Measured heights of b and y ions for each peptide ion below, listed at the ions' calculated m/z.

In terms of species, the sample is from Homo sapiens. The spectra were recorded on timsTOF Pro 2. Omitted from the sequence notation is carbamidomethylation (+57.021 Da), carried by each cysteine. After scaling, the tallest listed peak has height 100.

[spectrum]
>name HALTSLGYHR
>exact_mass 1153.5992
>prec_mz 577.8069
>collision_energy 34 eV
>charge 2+
# Product m/z|height|Ion
209.103|71|b(2)
322.187|42|b(3)
475.241|10|y(3)
532.263|10|y(4)
645.347|56|y(5)
680.373|20|b(7)
732.379|28|y(6)
833.426|17|y(7)
843.436|16|b(8)
946.510|100|y(8)
980.495|8|b(9)
1017.548|44|y(9)

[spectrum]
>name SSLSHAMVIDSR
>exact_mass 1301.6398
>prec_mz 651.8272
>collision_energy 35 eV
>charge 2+
# Product m/z|height|Ion
262.151|84|y(2)
288.155|31|b(3)
377.178|60|y(3)
490.262|28|y(4)
512.246|100|b(5)
583.283|21|b(6)
589.330|53|y(5)
714.324|10|b(7)
720.371|58|y(6)
791.408|98|y(7)
813.392|10|b(8)
926.476|70|b(9)
928.467|52|y(8)
1015.499|21|y(9)
1041.503|10|b(10)
1128.583|50|y(10)

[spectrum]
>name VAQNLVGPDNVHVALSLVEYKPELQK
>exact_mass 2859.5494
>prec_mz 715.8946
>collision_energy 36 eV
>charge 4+
# Product m/z|height|Ion
388.255|58|y(3)
413.214|13|b(4)
453.258|73|y(7)(2+)
517.779|100|y(8)(2+)
526.298|66|b(5)
614.351|59|y(5)
625.367|28|b(6)
667.372|23|y(11)(2+)
742.446|39|y(6)
759.432|21|y(13)(2+)
877.496|43|y(15)(2+)
905.509|21|y(7)
984.052|54|y(17)(2+)
1034.552|17|y(8)
1090.092|10|y(19)(2+)
1118.602|43|y(20)(2+)
1124.110|85|b(21)(2+)
1168.136|43|y(21)(2+)
1246.704|19|y(10)
1333.736|10|y(11)
1446.820|19|y(12)
1517.857|9|y(13)

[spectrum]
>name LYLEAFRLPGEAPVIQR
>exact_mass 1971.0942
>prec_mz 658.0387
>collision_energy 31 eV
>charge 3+
# Product m/z|height|Ion
277.155|76|b(2)
303.178|100|y(2)
390.239|78|b(3)
416.262|31|y(3)
447.248|32|b(7)(2+)
483.772|43|y(9)(2+)
515.330|36|y(4)
590.318|82|b(5)
612.383|71|y(5)
618.365|58|y(11)(2+)
683.420|64|y(6)
691.899|17|y(12)(2+)
727.417|74|y(13)(2+)
791.939|35|y(14)(2+)
848.481|32|y(15)(2+)
869.484|15|y(8)
893.488|15|b(7)
930.012|32|y(16)(2+)
966.537|36|y(9)
1006.572|15|b(8)
1289.689|31|b(11)

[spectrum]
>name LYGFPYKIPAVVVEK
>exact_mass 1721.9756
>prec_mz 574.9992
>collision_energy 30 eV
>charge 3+
# Product m/z|height|Ion
334.176|100|b(3)
375.224|62|y(3)
575.818|73|b(10)(2+)
621.876|12|y(11)(2+)
644.398|48|y(6)
741.451|68|y(7)
869.456|76|b(7)
982.540|50|b(8)
982.630|15|y(9)

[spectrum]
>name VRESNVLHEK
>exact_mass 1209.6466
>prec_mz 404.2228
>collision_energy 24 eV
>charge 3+
# Product m/z|height|Ion
276.155|31|y(2)
385.219|14|b(3)
413.214|36|y(3)
472.251|32|b(4)
526.298|29|y(4)
532.778|39|b(9)(2+)
556.296|49|y(9)(2+)
586.294|100|b(5)
625.367|38|y(5)
685.363|55|b(6)
739.410|31|y(6)
798.447|45|b(7)

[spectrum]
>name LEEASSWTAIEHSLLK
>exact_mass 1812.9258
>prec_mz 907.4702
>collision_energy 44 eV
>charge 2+
# Product m/z|height|Ion
243.134|85|b(2)
372.177|84|b(3)
443.214|100|b(4)
460.313|87|y(4)
530.246|56|b(5)
597.372|74|y(5)
617.278|84|b(6)
726.414|92|y(6)
839.499|38|y(7)
910.536|21|y(8)
1011.583|18|y(9)
1197.663|79|y(10)
1284.695|41|y(11)
1354.627|16|b(12)
1371.727|34|y(12)
1442.764|34|y(13)
1554.743|18|b(14)
1571.806|49|y(14)

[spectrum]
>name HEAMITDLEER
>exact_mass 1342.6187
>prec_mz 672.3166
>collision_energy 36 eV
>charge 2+
# Product m/z|height|Ion
267.109|40|b(2)
304.162|67|y(2)
338.146|48|b(3)
433.204|29|y(3)
469.186|30|b(4)
546.288|51|y(4)
582.270|6|b(5)
661.315|68|y(5)
683.318|19|b(6)
762.363|55|y(6)
798.345|22|b(7)
875.447|56|y(7)
911.429|13|b(8)
1006.487|77|y(8)
1040.472|13|b(9)
1077.525|100|y(9)
1169.514|13|b(10)
1206.567|39|y(10)

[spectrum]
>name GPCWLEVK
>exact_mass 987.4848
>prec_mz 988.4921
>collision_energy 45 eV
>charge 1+
# Product m/z|height|Ion
375.224|13|y(3)
488.308|45|y(4)
501.191|25|b(4)
614.276|38|b(5)
674.387|45|y(5)
743.318|24|b(6)
842.387|100|b(7)

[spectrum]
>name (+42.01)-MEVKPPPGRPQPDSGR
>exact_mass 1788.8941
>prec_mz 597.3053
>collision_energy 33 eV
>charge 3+
# Product m/z|height|Ion
303.101|16|b(2)
319.172|30|y(3)
530.264|3|b(4)
531.252|6|y(5)
533.773|14|y(10)(2+)
582.299|8|y(11)(2+)
630.826|100|y(12)(2+)
694.873|6|y(13)(2+)
744.408|7|y(14)(2+)
756.363|16|y(7)
808.929|11|y(15)(2+)
1163.592|3|y(11)